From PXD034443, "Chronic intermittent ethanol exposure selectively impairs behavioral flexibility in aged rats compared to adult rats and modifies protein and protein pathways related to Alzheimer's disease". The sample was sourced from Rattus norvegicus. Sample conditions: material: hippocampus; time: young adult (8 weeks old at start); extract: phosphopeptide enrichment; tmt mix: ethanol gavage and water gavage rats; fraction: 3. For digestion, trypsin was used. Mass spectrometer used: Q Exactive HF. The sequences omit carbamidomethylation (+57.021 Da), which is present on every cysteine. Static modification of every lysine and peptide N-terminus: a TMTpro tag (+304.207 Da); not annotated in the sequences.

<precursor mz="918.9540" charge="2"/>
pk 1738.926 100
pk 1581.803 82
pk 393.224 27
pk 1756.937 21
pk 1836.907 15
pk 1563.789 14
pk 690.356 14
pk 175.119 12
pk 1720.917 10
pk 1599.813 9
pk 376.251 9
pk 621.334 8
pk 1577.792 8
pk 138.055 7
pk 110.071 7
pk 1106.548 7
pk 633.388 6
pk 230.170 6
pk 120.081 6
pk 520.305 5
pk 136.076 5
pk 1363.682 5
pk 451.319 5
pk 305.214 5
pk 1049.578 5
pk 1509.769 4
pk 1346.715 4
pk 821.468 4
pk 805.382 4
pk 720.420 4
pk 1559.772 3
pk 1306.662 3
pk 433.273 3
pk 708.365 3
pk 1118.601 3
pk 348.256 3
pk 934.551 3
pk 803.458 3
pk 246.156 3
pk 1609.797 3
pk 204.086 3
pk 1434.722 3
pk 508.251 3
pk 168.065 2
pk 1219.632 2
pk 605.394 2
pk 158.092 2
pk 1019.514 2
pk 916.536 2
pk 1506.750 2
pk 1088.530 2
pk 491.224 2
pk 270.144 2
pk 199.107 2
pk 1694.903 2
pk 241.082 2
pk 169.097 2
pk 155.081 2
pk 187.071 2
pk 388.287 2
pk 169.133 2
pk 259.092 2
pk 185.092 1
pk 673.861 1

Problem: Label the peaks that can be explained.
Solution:
120.081 Imm-F
158.092 y1-NH3
175.119 y1
246.156 y2
305.214 cleaved tag
348.256 a1
376.251 b1
393.224 y3
433.273 b2
491.224 y4-NH3
508.251 y4
520.305 b3
605.394 a4
621.334 y5
633.388 b4
690.356 y6-H3PO4
720.420 b5
803.458 b6-H2O
805.382 y7-H3PO4
821.468 b6
916.536 b7-H2O
934.551 b7
1019.514 y9-H3PO4
1049.578 b8
1106.548 y10-H3PO4
1118.601 b9-H3PO4
1219.632 y11-H3PO4
1306.662 y12-H3PO4
1346.715 b11-H3PO4
1363.682 y13-H3PO4
1836.907 precursor

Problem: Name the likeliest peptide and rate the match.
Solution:
1) AGSISTLDS[Phospho]LDFAR (firm, 99%)

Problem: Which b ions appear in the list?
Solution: b1, b2, b3, b4, b5, b6, b7 and b8.

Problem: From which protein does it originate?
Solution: RAB11-binding protein RELCH (Relch, A0A8I5ZRA1), residues 178 to 191.

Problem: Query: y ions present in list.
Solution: y1, y2, y3, y4 and y5.

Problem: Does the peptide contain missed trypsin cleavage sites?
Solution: No site was missed.